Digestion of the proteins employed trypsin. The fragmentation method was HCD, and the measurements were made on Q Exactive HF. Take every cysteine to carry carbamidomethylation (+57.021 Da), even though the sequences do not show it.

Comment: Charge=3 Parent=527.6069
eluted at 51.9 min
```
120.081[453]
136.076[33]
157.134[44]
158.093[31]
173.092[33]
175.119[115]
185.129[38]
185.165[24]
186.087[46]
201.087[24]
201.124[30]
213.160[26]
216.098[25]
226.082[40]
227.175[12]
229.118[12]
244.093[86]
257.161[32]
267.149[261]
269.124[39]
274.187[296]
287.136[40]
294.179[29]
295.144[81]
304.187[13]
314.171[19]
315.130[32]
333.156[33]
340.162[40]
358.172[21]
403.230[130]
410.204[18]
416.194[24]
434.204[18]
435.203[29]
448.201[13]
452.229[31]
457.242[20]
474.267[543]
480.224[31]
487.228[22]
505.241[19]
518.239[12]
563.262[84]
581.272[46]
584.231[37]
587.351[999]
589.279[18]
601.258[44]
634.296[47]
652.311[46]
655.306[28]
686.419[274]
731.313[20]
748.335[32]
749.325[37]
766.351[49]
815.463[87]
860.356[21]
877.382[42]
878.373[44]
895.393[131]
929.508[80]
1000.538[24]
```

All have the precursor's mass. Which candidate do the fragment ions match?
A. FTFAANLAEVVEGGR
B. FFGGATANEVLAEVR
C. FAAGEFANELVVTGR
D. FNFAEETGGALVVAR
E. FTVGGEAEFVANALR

Choose B, FFGGATANEVLAEVR. b and y ions matched in the spectrum: 3 for A, 16 for B, 1 for C, 2 for D and 1 for E.

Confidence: high
Annotation:
175.119: y1+
274.187: y2+
403.230: y3+
474.267: y4+
587.351: y5+
294.179: y5++
686.419: y6+
815.463: y7+
929.508: y8+
1000.538: y9+
295.144: b2+
480.224: b5+
581.272: b6+
652.311: b7+
766.351: b8+
895.393: b9+
158.093: y1-NH3+
257.161: y2-NH3+
457.242: y4-NH3+
563.262: b6-H2O+
634.296: b7-H2O+
748.335: b8-H2O+
749.325: b8-NH3+
877.382: b9-H2O+
878.373: b9-NH3+
267.149: a2+
452.229: a5+
157.134: int LA-CO
173.092: int AT
185.129: int LA
185.165: int VL-CO
186.087: int AN
201.087: int AE
201.124: int EV-CO
213.160: int VL
216.098: int NE-CO
226.082: int NE-H2O
229.118: int EV
244.093: int NE
269.124: int TAN-H2O
287.136: int TAN
314.171: int LAE
315.130: int ANE
333.156: int FGGA
358.172: int ATAN
120.081: F immonium